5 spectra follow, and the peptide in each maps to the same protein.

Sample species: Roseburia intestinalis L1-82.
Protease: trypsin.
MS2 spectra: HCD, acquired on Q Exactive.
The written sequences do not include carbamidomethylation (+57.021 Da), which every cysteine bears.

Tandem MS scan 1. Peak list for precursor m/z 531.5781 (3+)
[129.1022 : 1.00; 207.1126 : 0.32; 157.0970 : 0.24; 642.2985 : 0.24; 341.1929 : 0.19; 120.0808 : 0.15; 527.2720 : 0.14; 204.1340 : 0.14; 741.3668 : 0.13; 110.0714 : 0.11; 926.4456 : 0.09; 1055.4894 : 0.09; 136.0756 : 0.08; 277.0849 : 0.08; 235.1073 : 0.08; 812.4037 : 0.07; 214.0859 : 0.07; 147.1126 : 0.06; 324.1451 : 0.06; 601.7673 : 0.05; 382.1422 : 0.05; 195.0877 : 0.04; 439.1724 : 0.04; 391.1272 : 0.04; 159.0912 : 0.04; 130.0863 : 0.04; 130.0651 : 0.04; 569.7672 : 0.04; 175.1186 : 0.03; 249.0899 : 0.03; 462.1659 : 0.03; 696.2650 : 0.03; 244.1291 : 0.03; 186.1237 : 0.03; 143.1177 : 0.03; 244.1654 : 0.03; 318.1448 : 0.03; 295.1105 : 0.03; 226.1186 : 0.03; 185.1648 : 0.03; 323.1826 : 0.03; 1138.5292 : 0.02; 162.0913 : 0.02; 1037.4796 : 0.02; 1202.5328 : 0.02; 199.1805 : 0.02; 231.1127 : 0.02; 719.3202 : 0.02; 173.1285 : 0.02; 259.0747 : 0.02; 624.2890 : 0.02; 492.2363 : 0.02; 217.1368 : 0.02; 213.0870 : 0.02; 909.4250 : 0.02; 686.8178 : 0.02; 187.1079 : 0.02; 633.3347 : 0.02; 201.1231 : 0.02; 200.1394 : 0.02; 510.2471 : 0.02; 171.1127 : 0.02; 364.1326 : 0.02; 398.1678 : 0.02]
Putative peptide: GVSFM[Oxidation]ENAVDWHGK
Estimated confidence: secure
Other contenders: n/a
Assignments:
a2: 129.10
internal SF-CO: 207.11
b2: 157.10
y5: 642.30
y3: 341.19
imm. F: 120.08
y4: 527.27
y2: 204.13
y6: 741.37
imm. H: 110.07
y8: 926.45
y9: 1055.49
internal M[Oxidation]E: 277.08
internal SF: 235.11
y7: 812.40
y1: 147.11
internal WH: 324.15
y10^2: 601.77
internal SFM[Oxidation]: 382.14
internal HG: 195.09
internal DWH: 439.17
internal M[Oxidation]EN: 391.13
imm. W: 159.09
y1-NH3: 130.09
y10-CH4SO^2: 569.77
internal M[Oxidation]E-CO: 249.09
internal M[Oxidation]ENA: 462.17
b3: 244.13
y2-H2O: 186.12
internal AV-CO: 143.12
internal FM[Oxidation]: 295.11
b3-H2O: 226.12
y3-H2O: 323.18
y10-CH4SO: 1138.53
y9-H2O: 1037.48
y10: 1202.53
internal M[Oxidation]E-H2O: 259.07
y5-H2O: 624.29
y8-NH3: 909.43
y2-NH3: 187.11
y4-NH3: 510.25
internal AV: 171.11
internal SFM[Oxidation]-H2O: 364.13

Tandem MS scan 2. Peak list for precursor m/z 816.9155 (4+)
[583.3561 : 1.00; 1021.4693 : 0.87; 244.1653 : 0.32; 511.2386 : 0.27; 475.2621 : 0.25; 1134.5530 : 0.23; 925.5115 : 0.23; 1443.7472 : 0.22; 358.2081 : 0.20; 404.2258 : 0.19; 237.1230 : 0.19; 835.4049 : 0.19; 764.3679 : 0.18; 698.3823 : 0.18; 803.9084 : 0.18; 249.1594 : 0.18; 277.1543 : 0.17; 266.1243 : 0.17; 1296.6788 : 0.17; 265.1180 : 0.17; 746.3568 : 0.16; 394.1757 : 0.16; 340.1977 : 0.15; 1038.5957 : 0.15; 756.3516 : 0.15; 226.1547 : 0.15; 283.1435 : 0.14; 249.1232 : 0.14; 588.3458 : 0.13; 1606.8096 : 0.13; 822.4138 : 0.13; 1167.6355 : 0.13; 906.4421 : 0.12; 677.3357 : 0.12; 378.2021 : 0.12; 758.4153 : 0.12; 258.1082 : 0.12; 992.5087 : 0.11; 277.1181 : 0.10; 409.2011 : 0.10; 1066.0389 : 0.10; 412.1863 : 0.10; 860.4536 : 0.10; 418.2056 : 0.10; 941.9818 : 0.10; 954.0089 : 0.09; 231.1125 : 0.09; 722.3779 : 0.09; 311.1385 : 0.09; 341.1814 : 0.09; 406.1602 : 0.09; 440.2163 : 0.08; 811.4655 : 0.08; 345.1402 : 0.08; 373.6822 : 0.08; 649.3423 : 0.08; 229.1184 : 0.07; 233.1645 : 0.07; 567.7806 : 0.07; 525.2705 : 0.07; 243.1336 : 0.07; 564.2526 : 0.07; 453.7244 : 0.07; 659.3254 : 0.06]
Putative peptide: AGHPGGSLSAADIFTYLYFEELNIDPKNPK
Estimated confidence: secure
Other contenders: n/a
Assignments:
y5: 583.36
b12: 1021.47
y2: 244.17
b12^2: 511.24
b13: 1134.55
y8: 925.51
y12: 1443.75
y3: 358.21
internal TY-CO: 237.12
b10: 835.40
b9: 764.37
y6: 698.38
y13^2: 803.91
internal YL-CO: 249.16
internal YL: 277.15
b3: 266.12
y11: 1296.68
internal TY: 265.12
b9-H2O: 746.36
internal FTY-H2O: 394.18
y3-H2O: 340.20
y9: 1038.60
y2-H2O: 226.15
internal YF-CO: 283.14
internal FT: 249.12
y13: 1606.81
y10: 1167.64
b11: 906.44
b8: 677.34
internal TYL: 378.20
internal AAD: 258.11
y16^2: 992.51
internal FE: 277.12
b10-H2O^2: 409.20
y17^2: 1066.04
internal FTY: 412.19
y14^2: 860.45
b10^2: 418.21
y15^2: 941.98
internal FT-H2O: 231.11
y12^2: 722.38
internal YF: 311.14
y3-NH3: 341.18
internal FEE: 406.16
internal YLY: 440.22
y7: 811.47
internal SAAD: 345.14
b9-H2O^2: 373.68
a8: 649.34
internal DI: 229.12
b13^2: 567.78
internal IFTY: 525.27
internal EL: 243.13
b7: 564.25
b11^2: 453.72
b8-H2O: 659.33
Apparently also in the isolation window: AKLQEIAELKMPDLNAASLEAAMSM[Oxidation]IAGTAR (4+), giving y4 404.23, y5 475.26, y6 588.35, y8 822.41

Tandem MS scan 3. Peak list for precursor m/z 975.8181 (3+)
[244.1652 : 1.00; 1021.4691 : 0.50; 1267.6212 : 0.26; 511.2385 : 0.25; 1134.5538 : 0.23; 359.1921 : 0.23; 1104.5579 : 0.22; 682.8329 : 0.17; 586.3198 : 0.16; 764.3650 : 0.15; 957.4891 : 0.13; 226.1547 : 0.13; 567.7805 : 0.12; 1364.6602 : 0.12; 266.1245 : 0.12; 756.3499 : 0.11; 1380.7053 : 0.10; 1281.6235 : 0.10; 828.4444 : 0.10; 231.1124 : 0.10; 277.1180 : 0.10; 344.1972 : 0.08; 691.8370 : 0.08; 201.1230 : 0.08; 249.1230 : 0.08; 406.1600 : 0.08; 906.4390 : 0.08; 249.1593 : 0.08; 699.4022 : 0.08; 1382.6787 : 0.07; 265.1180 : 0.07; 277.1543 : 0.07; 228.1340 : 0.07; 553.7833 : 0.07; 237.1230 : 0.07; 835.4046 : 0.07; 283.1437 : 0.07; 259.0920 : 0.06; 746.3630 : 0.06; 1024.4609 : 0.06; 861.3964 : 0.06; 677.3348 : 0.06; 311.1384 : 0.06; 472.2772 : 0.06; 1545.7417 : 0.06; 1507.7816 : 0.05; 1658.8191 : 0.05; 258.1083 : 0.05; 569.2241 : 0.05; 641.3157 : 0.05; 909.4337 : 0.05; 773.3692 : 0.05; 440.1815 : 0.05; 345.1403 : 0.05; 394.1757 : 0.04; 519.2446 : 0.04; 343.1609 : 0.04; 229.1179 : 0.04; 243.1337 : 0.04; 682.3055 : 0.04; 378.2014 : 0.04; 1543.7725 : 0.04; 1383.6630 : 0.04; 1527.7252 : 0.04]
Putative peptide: AGHPGGSLSAADIFTYLYFEELNIDPK
Estimated confidence: secure
Other contenders: n/a
Assignments:
y2: 244.17
b12: 1021.47
y10: 1267.62
b12^2: 511.24
b13: 1134.55
y3: 359.19
y9: 1104.56
b15-H2O^2: 682.83
y5: 586.32
b9: 764.37
y8: 957.49
y2-H2O: 226.15
b13^2: 567.78
b15-H2O: 1364.66
b3: 266.12
y11: 1380.71
b14: 1281.62
y7: 828.44
internal FT-H2O: 231.11
internal FE: 277.12
b15^2: 691.84
internal SL: 201.12
internal FT: 249.12
internal FEE: 406.16
b11: 906.44
internal YL-CO: 249.16
y6: 699.40
b15: 1382.68
internal TY: 265.12
internal YL: 277.15
internal LN: 228.13
internal TY-CO: 237.12
b10: 835.40
internal YF-CO: 283.14
internal EE: 259.09
b9-H2O: 746.36
b8: 677.33
internal YF: 311.14
y4: 472.28
b16: 1545.74
b17: 1658.82
internal AAD: 258.11
internal YFEE: 569.22
b14^2: 641.32
b16^2: 773.37
internal YFE: 440.18
internal SAAD: 345.14
internal FEEL: 519.24
internal NID: 343.16
internal DI: 229.12
internal EL: 243.13
internal TYL: 378.20
y12: 1543.77
b16-H2O: 1527.73

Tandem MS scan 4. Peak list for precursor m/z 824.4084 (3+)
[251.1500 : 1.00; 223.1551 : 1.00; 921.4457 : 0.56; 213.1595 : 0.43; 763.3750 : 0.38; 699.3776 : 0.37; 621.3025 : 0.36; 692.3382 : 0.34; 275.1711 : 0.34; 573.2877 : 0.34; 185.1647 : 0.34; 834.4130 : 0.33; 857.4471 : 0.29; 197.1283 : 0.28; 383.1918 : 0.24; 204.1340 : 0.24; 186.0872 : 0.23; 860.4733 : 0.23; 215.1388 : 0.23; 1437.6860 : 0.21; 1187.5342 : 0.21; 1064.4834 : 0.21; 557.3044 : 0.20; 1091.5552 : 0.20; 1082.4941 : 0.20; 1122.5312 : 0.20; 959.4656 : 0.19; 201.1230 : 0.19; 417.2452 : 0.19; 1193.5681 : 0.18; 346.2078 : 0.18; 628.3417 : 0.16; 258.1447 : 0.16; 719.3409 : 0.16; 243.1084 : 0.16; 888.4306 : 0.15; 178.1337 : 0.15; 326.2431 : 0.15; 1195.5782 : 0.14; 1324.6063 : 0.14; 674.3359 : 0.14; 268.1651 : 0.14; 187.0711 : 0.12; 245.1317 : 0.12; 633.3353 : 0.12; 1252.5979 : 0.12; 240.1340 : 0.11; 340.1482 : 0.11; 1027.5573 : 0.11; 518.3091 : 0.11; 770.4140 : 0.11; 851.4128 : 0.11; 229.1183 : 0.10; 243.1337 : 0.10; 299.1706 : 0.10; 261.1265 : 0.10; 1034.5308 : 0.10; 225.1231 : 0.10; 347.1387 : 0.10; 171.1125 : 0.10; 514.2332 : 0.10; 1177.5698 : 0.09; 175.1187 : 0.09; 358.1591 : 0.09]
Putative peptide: HIPGIDMSSGSLGQGLSAAAGM[Oxidation]AAAGK
Estimated confidence: secure
Other contenders: n/a
Assignments:
b2: 251.15
a2: 223.16
y11: 921.45
y9: 763.38
y9-CH4SO: 699.38
y7: 621.30
y8: 692.34
y3: 275.17
y10: 834.41
y11-CH4SO: 857.45
internal PGID: 383.19
y2: 204.13
internal GQ: 186.09
b15: 1437.69
b11-H2O: 1064.48
y7-CH4SO: 557.30
y13: 1091.56
b11: 1082.49
internal SL: 201.12
y5: 417.25
y4: 346.21
y8-CH4SO: 628.34
y3-NH3: 258.14
b15^2: 719.34
internal GQG: 243.11
b12: 1195.58
internal IPG: 268.17
b6: 633.34
b13: 1252.60
y13-CH4SO: 1027.56
b5: 518.31
y10-CH4SO: 770.41
b8: 851.41
internal ID: 229.12
internal LGQ: 299.17
y12: 1034.53
internal AAGM[Oxidation]: 347.14
internal GI: 171.11
internal PGIDM: 514.23
b12-H2O: 1177.57

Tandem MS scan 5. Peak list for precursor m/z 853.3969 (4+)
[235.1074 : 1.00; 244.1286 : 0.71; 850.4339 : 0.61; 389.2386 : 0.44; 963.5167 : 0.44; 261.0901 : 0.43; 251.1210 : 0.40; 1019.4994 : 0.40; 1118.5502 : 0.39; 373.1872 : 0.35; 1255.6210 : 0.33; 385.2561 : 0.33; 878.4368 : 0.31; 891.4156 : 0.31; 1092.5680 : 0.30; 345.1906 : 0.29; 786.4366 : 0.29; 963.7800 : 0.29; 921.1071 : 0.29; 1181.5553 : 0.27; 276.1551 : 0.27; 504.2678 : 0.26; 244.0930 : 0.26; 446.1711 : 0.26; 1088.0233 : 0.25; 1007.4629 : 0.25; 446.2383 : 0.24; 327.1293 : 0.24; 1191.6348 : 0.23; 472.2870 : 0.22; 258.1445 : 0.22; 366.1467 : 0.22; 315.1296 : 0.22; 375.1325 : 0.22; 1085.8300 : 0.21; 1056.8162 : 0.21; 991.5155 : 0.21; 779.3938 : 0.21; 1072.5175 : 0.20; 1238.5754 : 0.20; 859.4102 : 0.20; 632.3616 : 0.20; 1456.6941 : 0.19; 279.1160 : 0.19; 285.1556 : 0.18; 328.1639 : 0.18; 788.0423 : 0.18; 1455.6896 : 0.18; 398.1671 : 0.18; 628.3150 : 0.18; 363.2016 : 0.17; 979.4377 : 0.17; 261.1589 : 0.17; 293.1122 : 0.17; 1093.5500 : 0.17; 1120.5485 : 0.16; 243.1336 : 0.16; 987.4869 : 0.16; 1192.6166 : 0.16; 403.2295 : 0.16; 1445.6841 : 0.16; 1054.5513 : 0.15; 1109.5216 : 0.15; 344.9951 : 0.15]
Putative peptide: GVSFMENAVDWHGKAPNDAEYEIAM[Oxidation]KDLEK
Estimated confidence: secure
Other contenders: n/a
Assignments:
b3: 244.13
y7: 850.43
y3: 389.24
y8: 963.52
y18^2: 1019.50
b4-H2O: 373.19
y10: 1255.62
y15^2: 891.42
y9: 1092.57
y7-CH4SO: 786.44
y25^3: 963.78
y2: 276.16
y4: 504.27
internal MENA: 446.17
y19^2: 1088.02
y26^3: 1007.46
internal PND: 327.13
y2-H2O: 258.14
internal SFM: 366.15
internal ENA: 315.13
internal MEN: 375.13
y6: 779.39
y21^2: 1238.58
y5: 632.36
y12 isotope: 1456.69
internal NAV: 285.16
y12: 1455.69
internal APND: 398.17
y10^2: 628.32
y18-CH4SO^2: 987.49

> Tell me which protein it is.
Transketolase 1 (tktA, C7GFA3).

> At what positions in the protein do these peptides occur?
AGHPGGSLSAADIFTYLYFEELNIDPK (26-52), AGHPGGSLSAADIFTYLYFEELNIDPKNPK (26-55), HIPGIDMSSGSLGQGLSAAAGMAAAGK (106-132), GVSFMENAVDWHGK (241-254), GVSFMENAVDWHGKAPNDAEYEIAMKDLEK (241-270).

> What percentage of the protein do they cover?
The coverage comes to 87 of 278 residues, or 31%.